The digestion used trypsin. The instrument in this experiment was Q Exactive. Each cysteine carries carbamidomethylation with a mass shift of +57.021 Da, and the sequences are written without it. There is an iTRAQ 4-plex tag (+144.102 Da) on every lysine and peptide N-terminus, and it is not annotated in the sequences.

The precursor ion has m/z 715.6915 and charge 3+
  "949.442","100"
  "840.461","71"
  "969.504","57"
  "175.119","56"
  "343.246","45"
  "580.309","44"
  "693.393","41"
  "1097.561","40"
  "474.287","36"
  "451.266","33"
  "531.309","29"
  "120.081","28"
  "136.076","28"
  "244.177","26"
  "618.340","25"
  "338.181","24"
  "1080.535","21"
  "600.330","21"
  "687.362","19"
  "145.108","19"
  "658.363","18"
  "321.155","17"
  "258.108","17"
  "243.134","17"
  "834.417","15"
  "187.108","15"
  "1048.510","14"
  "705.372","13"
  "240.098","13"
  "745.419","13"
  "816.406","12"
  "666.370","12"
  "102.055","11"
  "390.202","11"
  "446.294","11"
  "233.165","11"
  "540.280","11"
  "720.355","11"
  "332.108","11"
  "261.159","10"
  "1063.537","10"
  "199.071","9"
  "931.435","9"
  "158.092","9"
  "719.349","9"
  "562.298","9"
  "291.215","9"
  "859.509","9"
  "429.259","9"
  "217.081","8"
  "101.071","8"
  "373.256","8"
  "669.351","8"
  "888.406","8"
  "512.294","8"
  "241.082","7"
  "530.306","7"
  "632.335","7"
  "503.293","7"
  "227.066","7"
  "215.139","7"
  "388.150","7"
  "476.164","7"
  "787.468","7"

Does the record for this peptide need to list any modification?
No, there is none to report.

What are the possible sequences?
* VVMGSSEDVQEFLEIYR (confidence 99%)

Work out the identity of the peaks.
{"imm Q": 101.071, "imm E": 102.055, "imm F": 120.081, "imm Y": 136.076, "intact tag": 145.108, "y_1-NH3": 158.092, "y_1": 175.119, "int SE-H2O": 199.071, "int LE-CO": 215.139, "int SE": 217.081, "int FL-CO": 233.165, "int QE-H2O": 240.098, "int LE": 243.134, "b_1": 244.177, "int QE": 258.108, "int FL": 261.159, "y_2-NH3": 321.155, "int SED": 332.108, "y_2": 338.181, "b_2": 343.246, "int EFL": 390.202, "a_3": 446.294, "y_3": 451.266, "b_3": 474.287, "b_4": 531.309, "y_8-H2O²⁺": 540.280, "y_4-H2O": 562.298, "y_4": 580.309, "b_5-H2O": 600.330, "b_5": 618.340, "b_6-H2O": 687.362, "y_5": 693.393, "b_6": 705.372, "b_7-H2O": 816.406, "b_7": 834.417, "y_6": 840.461, "b_8-H2O": 931.435, "b_8": 949.442, "y_7": 969.504, "b_9": 1048.510, "y_8-NH3": 1080.535, "y_8": 1097.561}